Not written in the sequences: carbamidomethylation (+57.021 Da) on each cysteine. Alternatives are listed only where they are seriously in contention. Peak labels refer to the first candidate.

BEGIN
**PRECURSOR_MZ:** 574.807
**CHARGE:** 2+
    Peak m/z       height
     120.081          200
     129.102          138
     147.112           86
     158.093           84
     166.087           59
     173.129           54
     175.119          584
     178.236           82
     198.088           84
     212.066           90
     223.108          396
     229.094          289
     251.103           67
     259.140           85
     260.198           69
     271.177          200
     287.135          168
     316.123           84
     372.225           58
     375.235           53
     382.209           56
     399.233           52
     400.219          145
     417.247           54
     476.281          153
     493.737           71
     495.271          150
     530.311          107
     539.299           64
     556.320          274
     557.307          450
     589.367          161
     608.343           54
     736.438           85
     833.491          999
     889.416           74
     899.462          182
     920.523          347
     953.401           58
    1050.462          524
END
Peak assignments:
175.119 y1 +R
375.235 y3 +VT
476.281 y4 +T
589.367 y5 +L
736.438 y6 +F
833.491 y7 +P
417.247 y7^2
920.523 y8 +S
229.094 b2 +NN
316.123 b3 +S
158.093 y1-NH3
259.140 y2-NH3
212.066 b2-NH3
120.081 Imm-F
Candidates, best first:
  NNSPFLTVTR (0.99)
Mods: none
Molecular formula: C50H81N15O16
Monoisotopic mass: 1147.5986 Da
Matched intensity: 47%
Bond coverage: 7 of 9
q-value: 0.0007
Species: Trichoplusia ni
Measured neutral mass: 1147.599 Da

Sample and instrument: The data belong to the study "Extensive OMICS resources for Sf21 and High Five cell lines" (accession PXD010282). The study's record names Spodoptera frugiperda and Trichoplusia ni. Conditions of this sample: strain: High Five; material: cells; extract: tryptic peptides, high pH reversed-phase prefractionated; method: MaxQuant Andromeda peak list, HCD FTMS. Cleavage enzyme: trypsin. Fragment m/z values are singly charged equivalents where a charge could be assigned, and as recorded otherwise.